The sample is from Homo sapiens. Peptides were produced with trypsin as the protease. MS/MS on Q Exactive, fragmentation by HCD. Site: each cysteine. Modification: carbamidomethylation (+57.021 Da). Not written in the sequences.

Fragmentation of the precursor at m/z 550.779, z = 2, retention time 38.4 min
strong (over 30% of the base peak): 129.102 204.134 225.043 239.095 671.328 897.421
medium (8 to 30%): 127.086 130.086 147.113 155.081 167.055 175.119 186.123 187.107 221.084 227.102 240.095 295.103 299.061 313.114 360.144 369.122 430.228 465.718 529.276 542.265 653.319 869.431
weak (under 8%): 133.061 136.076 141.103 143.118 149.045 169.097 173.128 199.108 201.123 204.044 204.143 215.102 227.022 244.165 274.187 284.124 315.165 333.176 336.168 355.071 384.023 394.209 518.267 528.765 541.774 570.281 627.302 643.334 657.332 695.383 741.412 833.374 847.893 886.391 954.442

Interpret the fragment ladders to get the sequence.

The precursor at m/z 550.779, charge 2+, has a neutral mass of 1099.543 Da.

y ions in order from the C-terminus, measured from water plus a proton (19.018):
y1 147.113: +128.095 = K
y2 204.134: +57.021 = G
y3 333.176: +129.042 = E
y4 430.228: +97.052 = P
y 741.412: +311.184 = a gap of unknown composition
Beyond the last y ion, up to the whole peptide (MH+): 359.14 = a gap of unknown composition

From the N-terminus, the b series, with one proton (1.007) as its origin:
b1 204.044: +203.037 = C(+57.02) with the terminal +43.01
b2 360.144: +156.100 = R
b4 570.281: +210.137 = a gap consistent with L/I + P
b5 671.328: +101.047 = T
b7 897.421: +226.093 = a gap consistent with E + P
b8 954.442: +57.021 = G
Step from the final b ion to the whole peptide (MH+ - H2O): 128.10 = K

The steps fix [Carbamyl]-CR[210.137]TPEGK, where a mass stands for residues that they leave open.

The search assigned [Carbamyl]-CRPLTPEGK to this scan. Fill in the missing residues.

PL accounts for the 210.137 gap (calc. 210.137).
Total: 1099.544 Da calculated, 1099.543 Da from the precursor.

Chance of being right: 90%
Identified fragments:
mz,ion
129.102,y1-H2O
130.086,y1-NH3
147.113,y1
186.123,y2-H2O
187.107,y2-NH3
204.044,b1
204.134,y2
284.124,int PEG
315.165,y3-H2O
333.176,y3
336.168,b5++
360.144,b2
430.228,y4
541.774,p-H2O++
542.265,p-NH3++
570.281,b4
643.334,a5
653.319,b5-H2O
671.328,b5
741.412,y7
869.431,a7
897.421,b7
954.442,b8